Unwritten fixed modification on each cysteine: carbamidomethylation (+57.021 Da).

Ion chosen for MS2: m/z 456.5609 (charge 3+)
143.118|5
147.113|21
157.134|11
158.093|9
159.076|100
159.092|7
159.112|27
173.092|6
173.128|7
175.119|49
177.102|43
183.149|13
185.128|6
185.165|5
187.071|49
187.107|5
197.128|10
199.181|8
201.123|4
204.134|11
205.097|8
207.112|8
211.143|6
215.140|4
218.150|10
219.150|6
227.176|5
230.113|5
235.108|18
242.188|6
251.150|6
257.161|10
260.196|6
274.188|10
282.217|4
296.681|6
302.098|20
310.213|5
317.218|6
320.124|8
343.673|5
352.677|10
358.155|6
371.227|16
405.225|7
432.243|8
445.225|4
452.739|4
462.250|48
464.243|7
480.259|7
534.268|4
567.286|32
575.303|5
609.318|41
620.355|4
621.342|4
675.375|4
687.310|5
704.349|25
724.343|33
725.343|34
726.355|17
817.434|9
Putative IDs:
* GFTGTSIHSFSAR (99%)
Elemental formula: C60H90N18O19
Monoisotopic mass: 1366.6630 Da
Mass error: -1.5 ppm
Bond coverage: 7 of 12
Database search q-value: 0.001
From protein: Type III secretion system flagellar brake protein YcgR PilZN domain-containing protein (Rmet_4508, Q1LEQ3)
Protein's organism: Cupriavidus metallidurans
Fragment annotation: 175.119 = y1, 480.259 = y4, 567.286 = y5, 704.349 = y6, 352.677 = y6++, 817.434 = y7, 452.739 = y8++, 205.097 = b2, 158.093 = y1-NH3, 462.250 = y4-H2O, 343.673 = y6-H2O++, 177.102 = a2

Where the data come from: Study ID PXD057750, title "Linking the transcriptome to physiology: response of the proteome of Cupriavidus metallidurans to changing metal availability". The sample analysed here came from Cupriavidus metallidurans CH34. The sample: medium: Tris-buffered mineral salt medium with sodium gluconate. Digest: trypsin. Data were collected with HCD fragmentation on Orbitrap Exploris 480.